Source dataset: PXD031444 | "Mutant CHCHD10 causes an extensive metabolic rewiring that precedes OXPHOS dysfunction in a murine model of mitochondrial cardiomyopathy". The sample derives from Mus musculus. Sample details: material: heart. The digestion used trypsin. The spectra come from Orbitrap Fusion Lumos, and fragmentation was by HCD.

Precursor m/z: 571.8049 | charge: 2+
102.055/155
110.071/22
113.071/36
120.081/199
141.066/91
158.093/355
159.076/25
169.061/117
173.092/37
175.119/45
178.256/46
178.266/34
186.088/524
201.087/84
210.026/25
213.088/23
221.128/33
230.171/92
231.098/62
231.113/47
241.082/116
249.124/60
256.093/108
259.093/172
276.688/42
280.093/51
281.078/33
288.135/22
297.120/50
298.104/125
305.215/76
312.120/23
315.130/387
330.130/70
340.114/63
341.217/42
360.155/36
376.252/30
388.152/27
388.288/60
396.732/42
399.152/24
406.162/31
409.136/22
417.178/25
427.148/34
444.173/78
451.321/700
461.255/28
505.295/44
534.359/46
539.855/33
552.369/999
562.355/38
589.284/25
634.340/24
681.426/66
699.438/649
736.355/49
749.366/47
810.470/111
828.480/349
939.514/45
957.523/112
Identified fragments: y1 451.321; y2 552.369; y3 699.438; y4 828.480; y5 957.523; b2 186.088; b3 315.130; b4 444.173; y2-H2O 534.359; y3-H2O 681.426; y4-H2O 810.470; y5-H2O 939.514; b2-NH3 169.061; b3-H2O 297.120; b3-NH3 298.104; b4-NH3 427.148; a2 158.093; int. AE-CO 173.092; int. AE 201.087; int. FT-CO 221.128; int. EE-CO 231.098; int. FT-H2O 231.113; int. EE-H2O 241.082; int. FT 249.124; int. EE 259.093; int. AEE-H2O 312.120; int. AEE 330.130; int. EEF-H2O 388.152; int. EEF 406.162; imm E 102.055; imm F 120.081; tag ion 305.215
Best match: NAEEFTK(tmtpro) (prob. 99%)
Error: +1.1 ppm | Share of listed intensity explained: 82% | Bond coverage: 5 of 6 | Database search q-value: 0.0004 | From protein: Ubiquitin-conjugating enzyme E2 L3 (Ube2l3, P68037) | Residues: 139-145 | Organism: Mus musculus | Precursor neutral mass: 1141.595 Da | Residues the ladder does not order: N1-A2